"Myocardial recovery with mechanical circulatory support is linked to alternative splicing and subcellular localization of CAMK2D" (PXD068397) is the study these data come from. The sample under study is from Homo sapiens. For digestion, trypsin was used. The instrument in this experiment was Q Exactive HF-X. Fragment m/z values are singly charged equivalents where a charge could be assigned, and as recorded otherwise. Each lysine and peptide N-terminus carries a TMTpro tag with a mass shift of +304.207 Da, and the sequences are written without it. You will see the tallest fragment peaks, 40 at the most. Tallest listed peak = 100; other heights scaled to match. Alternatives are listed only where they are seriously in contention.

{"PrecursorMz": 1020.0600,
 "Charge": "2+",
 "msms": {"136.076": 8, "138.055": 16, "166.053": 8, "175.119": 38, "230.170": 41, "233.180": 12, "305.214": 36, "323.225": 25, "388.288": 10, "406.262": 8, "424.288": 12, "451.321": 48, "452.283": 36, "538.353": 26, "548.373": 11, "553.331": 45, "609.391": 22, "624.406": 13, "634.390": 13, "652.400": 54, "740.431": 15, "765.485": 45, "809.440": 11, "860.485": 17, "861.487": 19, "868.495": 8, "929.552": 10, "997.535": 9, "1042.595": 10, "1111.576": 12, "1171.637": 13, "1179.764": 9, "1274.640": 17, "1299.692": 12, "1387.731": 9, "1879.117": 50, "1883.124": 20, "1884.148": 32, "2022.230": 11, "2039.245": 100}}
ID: FTVIYNEQMASK (prob. 99%)
Monoisotopic mass: 2038.1054 Da
Bond coverage: 11 of 11
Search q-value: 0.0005
Protein match: Thiol S-methyltransferase TMT1A (TMT1A, Q9H8H3)
Protein positions: 43-54
Neutral mass: 2038.105 Da
Stretches of unproven order: none
Peaks accounted for: 451.321 y(1) +K, 538.353 y(2) +S, 609.391 y(3) +A, 740.431 y(4) +M, 868.495 y(5) +Q, 997.535 y(6) +E, 1111.576 y(7) +N, 1274.640 y(8) +Y, 1387.731 y(9) +I, 452.283 b(1) +F, 553.331 b(2) +T, 652.400 b(3) +V, 765.485 b(4) +I, 1042.595 b(6) +YN, 1171.637 b(7) +E, 1299.692 b(8) +Q, 634.390 b(3)-H2O, 424.288 a(1), 624.406 a(3), 136.076 imm Y, 305.214 intact tag